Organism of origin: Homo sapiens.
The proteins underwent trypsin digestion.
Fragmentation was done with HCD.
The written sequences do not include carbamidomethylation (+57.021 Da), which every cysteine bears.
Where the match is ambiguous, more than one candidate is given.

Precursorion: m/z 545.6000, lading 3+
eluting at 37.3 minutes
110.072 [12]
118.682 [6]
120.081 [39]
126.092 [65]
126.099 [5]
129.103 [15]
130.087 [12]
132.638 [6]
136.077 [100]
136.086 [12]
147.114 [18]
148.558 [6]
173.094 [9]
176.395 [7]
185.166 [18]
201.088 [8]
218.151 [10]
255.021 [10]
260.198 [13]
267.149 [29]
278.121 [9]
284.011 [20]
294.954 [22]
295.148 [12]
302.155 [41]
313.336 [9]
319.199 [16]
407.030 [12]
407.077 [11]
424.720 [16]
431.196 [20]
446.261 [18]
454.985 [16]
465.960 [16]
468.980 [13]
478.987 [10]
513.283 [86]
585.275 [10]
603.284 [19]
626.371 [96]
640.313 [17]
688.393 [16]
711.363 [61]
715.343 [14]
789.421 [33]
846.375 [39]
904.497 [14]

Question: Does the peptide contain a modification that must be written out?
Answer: Yes. Modification(s): acetylation on the N-terminus.

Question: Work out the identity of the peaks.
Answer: y1 +K 147.114, y2 +A 218.151, y3 +T 319.199, y5 +GH 513.283, y6 +L 626.371, y7 +Y 789.421, b2 +[+42.0106]-MK 302.155, b3 +E 431.196, b5 +TA 603.284, b7 +EN 846.375, y1-H2O 129.103, y1-NH3 130.087, b5-H2O 585.275, TA internal 173.094, AE internal 201.088, imm(H) 110.072, imm(Y) 136.077

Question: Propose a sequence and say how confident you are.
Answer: [+42.0106]-MKETAENYLGHTAK
Chance of being right: 0.90

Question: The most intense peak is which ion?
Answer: Identity of m/z 136.077: imm(Y) - the immonium ion of tyrosine.

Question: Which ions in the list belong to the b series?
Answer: b2, b3, b5 and b7.